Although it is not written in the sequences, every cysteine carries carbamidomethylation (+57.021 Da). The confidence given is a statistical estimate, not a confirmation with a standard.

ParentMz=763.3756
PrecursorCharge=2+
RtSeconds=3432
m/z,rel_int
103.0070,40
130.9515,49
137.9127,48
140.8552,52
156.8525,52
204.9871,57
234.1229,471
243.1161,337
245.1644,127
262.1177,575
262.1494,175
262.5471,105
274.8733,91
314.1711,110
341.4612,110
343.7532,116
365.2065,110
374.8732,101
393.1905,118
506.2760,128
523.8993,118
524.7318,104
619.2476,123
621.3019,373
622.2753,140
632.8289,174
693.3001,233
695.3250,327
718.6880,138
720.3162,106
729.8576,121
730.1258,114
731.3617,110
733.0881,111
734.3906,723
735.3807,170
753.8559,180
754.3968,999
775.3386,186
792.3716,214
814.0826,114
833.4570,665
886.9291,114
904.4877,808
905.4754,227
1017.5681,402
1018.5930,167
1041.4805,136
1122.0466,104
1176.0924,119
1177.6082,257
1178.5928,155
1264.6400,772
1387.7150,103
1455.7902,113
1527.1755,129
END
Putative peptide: NFSCLAVLDLMSR (99%)
Modifications: only the fixed ones; Bonds covered: 10 of 12; Stretches of unproven order: N1-F2, S12-R13
Ions assigned: a2 (234.1229) | b2 (262.1177) | y2 (262.1494) | y3 (393.1905) | y4 (506.2760) | y5 (621.3019) | b5 (622.2753) | y11(2+) (632.8289) | b6 (693.3001) | y6 (734.3906) | b7-NH3 (775.3386) | b7 (792.3716) | y7 (833.4570) | y8 (904.4877) | y9 (1017.5681) | y10 (1177.6082) | y11 (1264.6400)

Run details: Sample details: run type: standard. The fragmentation method was HCD. The sample consists of synthetic peptides.